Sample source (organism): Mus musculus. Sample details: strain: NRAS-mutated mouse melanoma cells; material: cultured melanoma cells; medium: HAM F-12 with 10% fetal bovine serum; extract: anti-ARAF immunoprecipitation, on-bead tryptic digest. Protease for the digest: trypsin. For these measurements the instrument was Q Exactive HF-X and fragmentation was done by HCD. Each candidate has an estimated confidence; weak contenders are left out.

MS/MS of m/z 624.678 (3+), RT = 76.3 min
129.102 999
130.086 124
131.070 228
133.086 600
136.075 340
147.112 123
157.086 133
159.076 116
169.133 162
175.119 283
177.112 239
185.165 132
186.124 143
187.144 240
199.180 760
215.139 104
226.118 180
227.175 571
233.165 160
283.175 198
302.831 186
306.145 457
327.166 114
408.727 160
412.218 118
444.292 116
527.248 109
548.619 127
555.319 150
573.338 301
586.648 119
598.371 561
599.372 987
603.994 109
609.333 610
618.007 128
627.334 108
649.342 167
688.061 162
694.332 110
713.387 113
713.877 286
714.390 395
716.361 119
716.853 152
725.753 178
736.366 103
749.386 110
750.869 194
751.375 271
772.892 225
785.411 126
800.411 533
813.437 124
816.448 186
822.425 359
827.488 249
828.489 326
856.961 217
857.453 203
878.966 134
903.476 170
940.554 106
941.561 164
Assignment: LLPMSLSVQSPAALSTEK (confidence 90%)
Molecular formula: C82H142N20O27S
Calculated monoisotopic mass: 1871.0074 Da
Backbone bonds with an ion: 4 of 17
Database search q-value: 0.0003
From protein: Protein HIRA (Hira, Q61666)
Location: 650-667
Annotated peaks:
- y1-H2O, 129.102
- y1-NH3, 130.086
- y1, 147.112
- a2, 199.180
- b2, 227.175
- y8²⁺, 408.727
- y8, 816.448
- y9, 903.476